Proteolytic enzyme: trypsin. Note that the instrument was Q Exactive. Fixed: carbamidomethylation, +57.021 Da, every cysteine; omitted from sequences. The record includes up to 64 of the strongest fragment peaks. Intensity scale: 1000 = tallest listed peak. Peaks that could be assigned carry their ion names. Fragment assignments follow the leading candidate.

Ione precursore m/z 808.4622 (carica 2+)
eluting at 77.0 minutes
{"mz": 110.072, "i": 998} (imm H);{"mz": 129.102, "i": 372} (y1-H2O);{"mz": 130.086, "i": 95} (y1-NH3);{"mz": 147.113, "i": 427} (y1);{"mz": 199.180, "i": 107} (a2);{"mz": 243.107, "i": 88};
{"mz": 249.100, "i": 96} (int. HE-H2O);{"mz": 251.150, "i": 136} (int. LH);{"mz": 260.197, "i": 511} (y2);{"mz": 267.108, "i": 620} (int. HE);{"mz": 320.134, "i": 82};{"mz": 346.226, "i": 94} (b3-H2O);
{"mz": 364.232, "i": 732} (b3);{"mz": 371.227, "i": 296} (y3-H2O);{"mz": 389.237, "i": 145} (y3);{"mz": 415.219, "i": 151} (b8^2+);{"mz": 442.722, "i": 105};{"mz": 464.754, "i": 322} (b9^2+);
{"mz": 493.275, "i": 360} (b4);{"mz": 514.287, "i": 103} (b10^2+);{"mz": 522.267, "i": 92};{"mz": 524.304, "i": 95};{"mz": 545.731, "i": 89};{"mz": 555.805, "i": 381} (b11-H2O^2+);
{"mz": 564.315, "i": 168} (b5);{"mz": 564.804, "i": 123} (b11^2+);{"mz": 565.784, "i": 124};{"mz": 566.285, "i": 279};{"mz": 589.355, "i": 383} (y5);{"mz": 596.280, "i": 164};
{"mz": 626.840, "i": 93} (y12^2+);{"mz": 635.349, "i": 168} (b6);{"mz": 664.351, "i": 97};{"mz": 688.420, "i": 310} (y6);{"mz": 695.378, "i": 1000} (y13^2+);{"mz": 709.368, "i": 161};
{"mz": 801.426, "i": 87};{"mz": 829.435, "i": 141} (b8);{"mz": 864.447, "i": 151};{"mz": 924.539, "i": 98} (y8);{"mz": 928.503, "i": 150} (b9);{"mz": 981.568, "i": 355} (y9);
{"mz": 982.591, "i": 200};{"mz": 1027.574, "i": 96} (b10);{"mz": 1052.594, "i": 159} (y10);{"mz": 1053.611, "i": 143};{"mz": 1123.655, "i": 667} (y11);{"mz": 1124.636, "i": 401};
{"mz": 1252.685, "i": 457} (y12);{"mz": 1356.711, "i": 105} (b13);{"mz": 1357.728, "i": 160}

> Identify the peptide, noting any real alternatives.
LLHEAAGHVVTVELK
Probability correct: 0.99
Runners-up: none

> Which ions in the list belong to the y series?
y1, y2, y3, y5, y6, y8, y9, y10, y11, y12 and y13.

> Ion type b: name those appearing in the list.
b3, b4, b5, b6, b8, b9, b10, b11 and b13.

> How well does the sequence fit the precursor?
Using the theoretical m/z of 808.4619, one obtains an error of +0.3 ppm.